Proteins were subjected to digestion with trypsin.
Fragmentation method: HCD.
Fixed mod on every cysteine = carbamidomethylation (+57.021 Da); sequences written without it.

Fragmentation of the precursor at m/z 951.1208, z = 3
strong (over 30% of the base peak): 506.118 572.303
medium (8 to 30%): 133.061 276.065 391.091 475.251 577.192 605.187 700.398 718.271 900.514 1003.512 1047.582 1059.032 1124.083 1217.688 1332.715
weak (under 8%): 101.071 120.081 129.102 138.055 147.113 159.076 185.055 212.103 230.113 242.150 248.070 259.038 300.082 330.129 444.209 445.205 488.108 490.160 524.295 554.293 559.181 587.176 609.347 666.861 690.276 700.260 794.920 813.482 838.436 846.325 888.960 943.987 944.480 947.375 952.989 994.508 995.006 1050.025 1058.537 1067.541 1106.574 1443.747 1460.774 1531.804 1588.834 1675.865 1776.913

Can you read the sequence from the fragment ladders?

For the precursor at m/z 951.1208 in charge state 3+, the neutral mass is 2850.341 Da.

y fragments, read from the C-terminus, starting with one water and one proton (19.018):
y1 147.113: +128.095 = K
y(n) 475.251: +328.138 = a stretch that the mass alone does not identify
y(n) 572.303: +97.052 = P
y(n) 700.398: +128.095 = K
y(n) 813.482: +113.084 = L/I
y(n) 900.514: +87.032 = S
y(n) 1047.582: +147.068 = F
y(n) 1217.688: +170.106 = perhaps A + V, or G + L/I (order unknown)
y(n) 1332.715: +115.027 = a gap consistent with D
y(n) 1460.774: +128.059 = Q
y(n) 1531.804: +71.030 = A
y(n) 1588.834: +57.030 = G
y(n) 1675.865: +87.031 = S
y(n) 1776.913: +101.048 = T
Step from the final y ion to the whole peptide (MH+): 1074.43 = a stretch that the mass alone does not identify

Start at 1.007 (a proton) and follow the b series from the N-terminus:
b2 276.065: +275.058 = perhaps C(+57.02) + D (order unknown)
b3 391.091: +115.026 = D
b4 506.118: +115.027 = D
b5 605.187: +99.069 = V
b6 718.271: +113.084 = L/I
b7 846.325: +128.054 = Q
b8 947.375: +101.050 = T

Across the two ladders, b 947.375 to the complement of y 1776.913: 128.07 = Q

What the steps support is {275.058}DDVLQTQTSGAQ{115.027}{170.106}FSLKP{328.138}K; they leave the rest open. Leu and Ile weigh the same, so both are written L.

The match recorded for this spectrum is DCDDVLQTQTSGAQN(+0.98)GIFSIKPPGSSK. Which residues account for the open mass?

275.058 Da is DC(+57.02), whose residues add up to 275.058.
115.027 Da is N(+0.98), whose residues add up to 115.027.
170.106 Da is GI, whose residues add up to 170.106.
328.138 Da is PGSS, whose residues add up to 328.138.
Total: 2850.334 Da calculated, 2850.341 Da from the precursor.

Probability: 99%
Assigned peaks: 101.071 [Imm-Q]; 120.081 [Imm-F]; 129.102 [y1-18]; 147.113 [y1]; 212.103 [int. QT-18]; 230.113 [int. QT]; 242.150 [int. LQ]; 248.070 [a2]; 276.065 [b2]; 330.129 [int. DDV]; 391.091 [b3]; 475.251 [y5]; 488.108 [b4-18]; 490.160 [int. CDDV]; 506.118 [b4]; 524.295 [y10^2]; 554.293 [y6-18]; 572.303 [y6]; 577.192 [a5]; 587.176 [b5-18]; 605.187 [b5]; 609.347 [y12^2]; 666.861 [y13^2]; 690.276 [a6]; 700.260 [b6-18]; 700.398 [y7]; 718.271 [b6]; 794.920 [y16^2]; 813.482 [y8]; 838.436 [y17^2]; 846.325 [b7]; 888.960 [y18^2]; 900.514 [y9]; 943.987 [y19-18^2]; 944.480 [y19-17^2]; 947.375 [b8]; 952.989 [y19^2]; 994.508 [y20-18^2]; 995.006 [y20-17^2]; 1003.512 [y20^2]; 1047.582 [y10]; 1058.537 [y21-18^2]; 1059.032 [y21-17^2]; 1067.541 [y21^2]; 1124.083 [y22^2]; 1217.688 [y12]; 1332.715 [y13]; 1443.747 [y14-17]; 1460.774 [y14]; 1531.804 [y15]; 1588.834 [y16]; 1675.865 [y17]; 1776.913 [y18]